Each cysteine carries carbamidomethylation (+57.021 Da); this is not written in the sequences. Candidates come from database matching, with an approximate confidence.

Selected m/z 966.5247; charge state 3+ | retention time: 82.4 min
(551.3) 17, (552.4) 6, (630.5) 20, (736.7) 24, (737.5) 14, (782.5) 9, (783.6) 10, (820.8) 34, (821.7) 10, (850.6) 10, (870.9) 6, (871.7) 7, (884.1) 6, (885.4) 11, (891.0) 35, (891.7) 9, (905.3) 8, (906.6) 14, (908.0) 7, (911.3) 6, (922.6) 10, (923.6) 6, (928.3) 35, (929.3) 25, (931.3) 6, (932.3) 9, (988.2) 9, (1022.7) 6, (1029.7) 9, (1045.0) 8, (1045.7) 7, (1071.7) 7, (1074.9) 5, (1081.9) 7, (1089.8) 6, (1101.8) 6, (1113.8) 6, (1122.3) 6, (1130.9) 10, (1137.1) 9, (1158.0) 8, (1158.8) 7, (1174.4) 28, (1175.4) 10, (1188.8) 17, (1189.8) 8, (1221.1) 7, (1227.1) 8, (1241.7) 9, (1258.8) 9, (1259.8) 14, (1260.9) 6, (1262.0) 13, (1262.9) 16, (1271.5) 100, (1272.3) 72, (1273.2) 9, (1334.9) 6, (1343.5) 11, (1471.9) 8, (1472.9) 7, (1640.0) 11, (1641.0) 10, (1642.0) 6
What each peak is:
* 551.3 = y5
* 737.5 = y7
* 850.6 = y8
* 1188.8 = y11
* 1259.8 = y12
* 1471.9 = y14
* 736.7 = y14(2+)
* 1640.0 = y16
* 820.8 = y16(2+)
* 870.9 = y17(2+)
* 988.2 = y19(2+)
* 1271.5 = y24(2+)
* 891.0 = y25(3+)
* 928.3 = y26(3+)
* 1258.8 = b11
* 1174.4 = b22(2+)
* 1241.7 = b11-17
* 782.5 = a7
* 906.6 = y18(2+) or b8-17
* 552.4 = y5 iso1
* 1189.8 = y11 iso1
* 1260.9 = y12 iso1
* 1472.9 = y14 iso1
* 1641.0 = y16 iso1
Possible peptides:
  DLKPENLLYATPAPDAPLKIADFGLSK | 99%
Modifications: none
Molecular formula: C134H213N31O40
Mass error: -2.2 ppm
Measured neutral mass: 2896.552 Da

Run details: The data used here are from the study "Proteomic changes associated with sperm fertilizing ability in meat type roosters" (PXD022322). The sample was taken from Gallus gallus. Sample conditions: material: spermatozoa. Digestion enzyme: trypsin. Instrument: LTQ Orbitrap Velos. Fragment masses are of low resolution, good to about 0.5 m/z.